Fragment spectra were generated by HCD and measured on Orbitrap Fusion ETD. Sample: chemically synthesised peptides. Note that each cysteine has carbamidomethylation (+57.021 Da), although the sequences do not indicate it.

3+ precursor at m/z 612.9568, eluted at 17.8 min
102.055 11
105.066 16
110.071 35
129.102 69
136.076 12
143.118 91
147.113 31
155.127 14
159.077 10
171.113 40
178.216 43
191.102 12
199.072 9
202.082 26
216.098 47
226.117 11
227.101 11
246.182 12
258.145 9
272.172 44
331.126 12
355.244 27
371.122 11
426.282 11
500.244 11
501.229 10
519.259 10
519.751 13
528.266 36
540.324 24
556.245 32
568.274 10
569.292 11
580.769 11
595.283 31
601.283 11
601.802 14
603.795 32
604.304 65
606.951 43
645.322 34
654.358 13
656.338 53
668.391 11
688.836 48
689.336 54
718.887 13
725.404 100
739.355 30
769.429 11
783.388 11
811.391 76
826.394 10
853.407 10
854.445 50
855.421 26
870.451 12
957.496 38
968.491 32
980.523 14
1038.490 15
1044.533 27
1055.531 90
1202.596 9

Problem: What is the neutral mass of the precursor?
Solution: The expression (m/z − 1.00728) × 3 evaluates to 1835.849 Da.

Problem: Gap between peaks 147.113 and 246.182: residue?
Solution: gap=99.069; residue=valine (V); residue mass=99.068

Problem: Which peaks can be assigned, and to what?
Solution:
* 102.055 = E immonium
* 110.071 = H immonium
* 129.102 = y1-H2O
* 147.113 = y1
* 246.182 = y2
* 569.292 = y5
* 601.802 = y12++
* 606.951 = precursor-H2O+++
* 645.322 = y13++
* 656.338 = y6
* 688.836 = y14++
* 689.336 = y14++ isotope
* 739.355 = y15++
* 769.429 = y7
* 826.394 = y17++
* 870.451 = y8
* 957.496 = y9
* 1044.533 = y10
* 1202.596 = y12

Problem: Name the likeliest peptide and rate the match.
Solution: QGSSTSSSASSTLSHGEVK
Probability: 99%

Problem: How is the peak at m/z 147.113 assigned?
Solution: The peak at m/z 147.113 comes from y1, that is, the last residue (K), charge 1+.

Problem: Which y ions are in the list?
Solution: y1, y2, y5, y6, y7, y8, y9, y10, y12, y13, y14, y15 and y17.

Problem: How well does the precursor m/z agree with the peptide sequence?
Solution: Error in ppm: -0.6 (calculated m/z 612.9572).